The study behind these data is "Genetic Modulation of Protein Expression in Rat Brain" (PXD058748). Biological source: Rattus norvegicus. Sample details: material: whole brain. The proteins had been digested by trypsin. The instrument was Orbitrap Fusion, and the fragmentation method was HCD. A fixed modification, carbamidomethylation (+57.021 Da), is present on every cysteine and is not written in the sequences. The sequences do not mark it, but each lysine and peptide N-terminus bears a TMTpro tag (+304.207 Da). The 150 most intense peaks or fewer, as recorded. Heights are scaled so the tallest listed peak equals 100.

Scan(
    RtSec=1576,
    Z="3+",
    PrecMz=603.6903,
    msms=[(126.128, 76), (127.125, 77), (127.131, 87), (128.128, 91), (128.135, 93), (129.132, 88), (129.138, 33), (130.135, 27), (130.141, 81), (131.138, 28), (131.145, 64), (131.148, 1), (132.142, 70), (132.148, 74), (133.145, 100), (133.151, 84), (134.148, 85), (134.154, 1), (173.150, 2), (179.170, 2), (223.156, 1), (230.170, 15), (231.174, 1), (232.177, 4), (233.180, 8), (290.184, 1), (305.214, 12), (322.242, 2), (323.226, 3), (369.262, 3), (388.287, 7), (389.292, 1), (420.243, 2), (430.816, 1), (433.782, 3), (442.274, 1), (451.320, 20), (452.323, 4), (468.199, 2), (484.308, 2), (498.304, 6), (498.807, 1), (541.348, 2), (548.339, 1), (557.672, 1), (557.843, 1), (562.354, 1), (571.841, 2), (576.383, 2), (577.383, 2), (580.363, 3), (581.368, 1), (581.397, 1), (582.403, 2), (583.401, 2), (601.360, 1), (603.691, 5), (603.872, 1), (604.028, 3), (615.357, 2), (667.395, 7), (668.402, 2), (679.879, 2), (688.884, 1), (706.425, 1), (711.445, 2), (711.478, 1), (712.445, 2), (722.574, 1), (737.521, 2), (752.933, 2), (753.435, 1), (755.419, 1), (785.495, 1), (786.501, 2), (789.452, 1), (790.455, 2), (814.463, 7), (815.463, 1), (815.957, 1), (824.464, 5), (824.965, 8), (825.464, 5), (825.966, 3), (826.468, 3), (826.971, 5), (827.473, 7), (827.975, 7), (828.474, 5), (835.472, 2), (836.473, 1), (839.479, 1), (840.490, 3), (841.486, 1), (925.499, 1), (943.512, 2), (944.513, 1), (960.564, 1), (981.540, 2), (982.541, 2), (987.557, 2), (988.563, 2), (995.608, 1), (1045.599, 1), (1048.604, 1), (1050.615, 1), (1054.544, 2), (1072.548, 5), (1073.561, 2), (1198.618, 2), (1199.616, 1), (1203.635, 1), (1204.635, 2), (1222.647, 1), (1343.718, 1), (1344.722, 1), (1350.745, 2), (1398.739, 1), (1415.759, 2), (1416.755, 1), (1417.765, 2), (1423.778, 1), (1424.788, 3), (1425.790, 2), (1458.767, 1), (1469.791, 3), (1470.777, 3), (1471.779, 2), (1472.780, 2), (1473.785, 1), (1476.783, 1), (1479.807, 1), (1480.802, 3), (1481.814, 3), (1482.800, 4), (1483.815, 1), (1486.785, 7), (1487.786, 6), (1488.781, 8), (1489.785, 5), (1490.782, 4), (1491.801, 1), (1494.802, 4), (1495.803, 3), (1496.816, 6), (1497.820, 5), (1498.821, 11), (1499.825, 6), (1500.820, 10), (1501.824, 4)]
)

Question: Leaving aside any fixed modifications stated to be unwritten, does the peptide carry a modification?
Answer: No, none.

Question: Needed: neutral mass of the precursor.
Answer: 1808.049 Da; that is (m/z − 1.00728) times 3.

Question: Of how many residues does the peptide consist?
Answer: The peptide is 7 residues long.

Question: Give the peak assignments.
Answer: 451.320 = y1+, 580.363 = y2+, 667.395 = y3+, 814.463 = y4+, 943.512 = y5+, 1072.548 = y6+, 737.521 = b1+, 369.262 = b1++, 433.782 = b2++, 995.608 = b3+, 498.304 = b3++, 571.841 = b4++, 615.357 = b5++, 679.879 = b6++, 562.354 = y2-H2O+, 925.499 = y5-H2O+, 1054.544 = y6-H2O+, 603.691 = p+++, 305.214 = intact tag, 126.128 = reporter ion, 127.125 = reporter ion, 127.131 = reporter ion, 128.128 = reporter ion, 128.135 = reporter ion, 129.132 = reporter ion, 129.138 = reporter ion, 130.135 = reporter ion, 130.141 = reporter ion, 131.138 = reporter ion, 131.145 = reporter ion, 131.148 = reporter ion, 132.142 = reporter ion, 132.148 = reporter ion, 133.145 = reporter ion, 133.151 = reporter ion, 134.148 = reporter ion, 134.154 = reporter ion, 452.323 = y1+ iso1, 498.807 = b3++ iso1, 581.368 = y2+ iso1, 604.028 = p+++ iso1, 668.402 = y3+ iso1, 815.463 = y4+ iso1, 944.513 = y5+ iso1

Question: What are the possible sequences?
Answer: KEEFSEK - confident

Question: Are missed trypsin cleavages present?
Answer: Count: 1. Location: after K1.